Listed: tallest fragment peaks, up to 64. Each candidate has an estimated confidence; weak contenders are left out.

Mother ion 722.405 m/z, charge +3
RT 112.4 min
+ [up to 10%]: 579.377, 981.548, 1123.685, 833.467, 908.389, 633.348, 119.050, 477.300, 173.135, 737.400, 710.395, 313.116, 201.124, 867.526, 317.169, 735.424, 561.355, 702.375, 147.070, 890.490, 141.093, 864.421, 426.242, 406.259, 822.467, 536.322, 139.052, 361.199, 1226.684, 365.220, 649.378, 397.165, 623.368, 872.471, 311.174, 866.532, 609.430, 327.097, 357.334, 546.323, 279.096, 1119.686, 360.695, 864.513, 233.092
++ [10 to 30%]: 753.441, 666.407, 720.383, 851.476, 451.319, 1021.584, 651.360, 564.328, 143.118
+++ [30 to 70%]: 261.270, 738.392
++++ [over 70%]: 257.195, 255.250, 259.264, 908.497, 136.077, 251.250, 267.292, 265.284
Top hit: (tmtpro)-TASSSLGLYDLSSQK(tmtpro)
Posterior probability: 0.99
Modifications: a TMTpro tag on the N-terminus and a TMTpro tag on K15
Molecular formula: C82[13C]14H159N19[15N]4O32
Explained intensity: 38%
Bonds covered: 14 of 14
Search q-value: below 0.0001
Measured neutral mass: 2164.193 Da
Order not fixed by the main ion series: none
Explained peaks:
| m/z | ion |
|---|---|
| 136.08 | immonium Y |
| 406.26 | b1 |
| 451.32 | y1 |
| 477.30 | b2 |
| 546.32 | b3-18 |
| 564.33 | b3 |
| 579.38 | y2 |
| 623.37 | a4 |
| 633.35 | b4-18 |
| 649.38 | y3-17 |
| 651.36 | b4 |
| 666.41 | y3 |
| 710.40 | a5 |
| 720.38 | b5-18 |
| 735.42 | y4-18 |
| 738.39 | b5 |
| 753.44 | y4 |
| 833.47 | b6-18 |
| 851.48 | b6 |
| 866.53 | y5 |
| 890.49 | b7-18 |
| 908.50 | b7 |
| 981.55 | y6 |
| 1021.58 | b8 |

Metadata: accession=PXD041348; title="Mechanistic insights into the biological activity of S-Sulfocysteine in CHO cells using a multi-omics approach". In terms of species, the sample is from Cricetulus griseus. The enzyme used for digestion was trypsin. What were the spectra measured on? timsTOF Pro.